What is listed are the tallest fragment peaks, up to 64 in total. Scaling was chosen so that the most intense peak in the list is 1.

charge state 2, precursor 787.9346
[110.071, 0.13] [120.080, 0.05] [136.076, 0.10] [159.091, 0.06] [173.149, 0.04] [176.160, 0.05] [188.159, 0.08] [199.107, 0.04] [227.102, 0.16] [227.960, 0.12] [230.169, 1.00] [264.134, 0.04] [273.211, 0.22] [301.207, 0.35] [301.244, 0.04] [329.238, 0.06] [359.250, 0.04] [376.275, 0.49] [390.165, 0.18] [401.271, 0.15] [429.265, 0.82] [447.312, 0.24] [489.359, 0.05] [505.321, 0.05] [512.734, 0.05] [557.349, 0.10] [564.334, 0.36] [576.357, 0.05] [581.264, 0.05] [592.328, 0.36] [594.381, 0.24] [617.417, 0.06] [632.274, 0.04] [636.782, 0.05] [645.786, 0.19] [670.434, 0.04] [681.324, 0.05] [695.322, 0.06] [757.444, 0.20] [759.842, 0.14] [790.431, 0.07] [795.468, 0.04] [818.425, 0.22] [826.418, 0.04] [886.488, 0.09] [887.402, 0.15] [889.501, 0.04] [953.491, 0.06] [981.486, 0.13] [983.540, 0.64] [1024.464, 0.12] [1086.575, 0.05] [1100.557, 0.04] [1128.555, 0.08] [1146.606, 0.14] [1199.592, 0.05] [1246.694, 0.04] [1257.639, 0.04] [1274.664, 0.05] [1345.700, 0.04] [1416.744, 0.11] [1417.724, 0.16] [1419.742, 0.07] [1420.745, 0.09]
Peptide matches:
1) [+229.1629]-AQYPEYFAK[+229.1629] - confident, 99%
PTMs: a TMT 6/10/11-plex tag on the N-terminus and a TMT 6/10/11-plex tag on K9
Calculated mass: 1573.8546 Da
Bond coverage: 8 of 8
Protein's organism: Drosophila melanogaster
Neutral mass: 1573.855 Da
Order not fixed by the main ion series: none
Interpreted peaks: imm F at 120.080 | imm Y at 136.076 | int(PE-CO) at 199.107 | int(PE) at 227.102 | whole tag at 230.169 | a(1) at 273.211 | b(1) at 301.207 | y(1)-NH3 at 359.250 | y(1) at 376.275 | int(YPE) at 390.165 | a(2) at 401.271 | b(2) at 429.265 | y(2) at 447.312 | a(3) at 564.334 | b(3) at 592.328 | y(3) at 594.381 | y(4) at 757.444 | a(5) at 790.431 | b(5) at 818.425 | y(5) at 886.488 | a(6) at 953.491 | b(6) at 981.486 | y(6) at 983.540 | a(7) at 1100.557 | b(7) at 1128.555 | y(7) at 1146.606 | b(8) at 1199.592 | y(8)-NH3 at 1257.639 | y(8) at 1274.664

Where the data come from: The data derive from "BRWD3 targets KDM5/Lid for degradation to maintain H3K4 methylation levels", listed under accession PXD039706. Derived from Drosophila melanogaster. Cleavage enzyme: trypsin. Data were collected with HCD fragmentation on Orbitrap Fusion.